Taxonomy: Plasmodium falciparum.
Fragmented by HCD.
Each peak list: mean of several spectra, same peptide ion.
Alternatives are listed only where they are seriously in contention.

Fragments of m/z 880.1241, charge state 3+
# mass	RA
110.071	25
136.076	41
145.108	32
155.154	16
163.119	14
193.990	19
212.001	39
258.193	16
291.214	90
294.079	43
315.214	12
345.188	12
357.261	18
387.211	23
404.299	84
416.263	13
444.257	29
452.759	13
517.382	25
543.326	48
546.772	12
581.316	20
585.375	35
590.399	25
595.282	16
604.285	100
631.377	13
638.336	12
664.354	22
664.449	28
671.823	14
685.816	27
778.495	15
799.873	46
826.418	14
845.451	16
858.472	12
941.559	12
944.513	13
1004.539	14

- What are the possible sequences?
  [+144.1021]-EAVHTHIC[+57.0215]DYLDVYNFLLK[+144.1021]
Posterior probability: 99%
Other possibilities: n/a

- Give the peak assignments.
  y1 = 291.21; y2 = 404.30; y3 = 517.38; y4 = 664.45; y5 = 778.50; y6 = 941.56; b2 = 345.19; b3 = 444.26; b4 = 581.32; b8 2+ = 546.77; b9 2+ = 604.29; b10 2+ = 685.82; b12 2+ = 799.87; b5-H2O = 664.35; b9-H2O 2+ = 595.28; a3 = 416.26; Imm-H = 110.07; Imm-Y = 136.08; intact tag = 145.11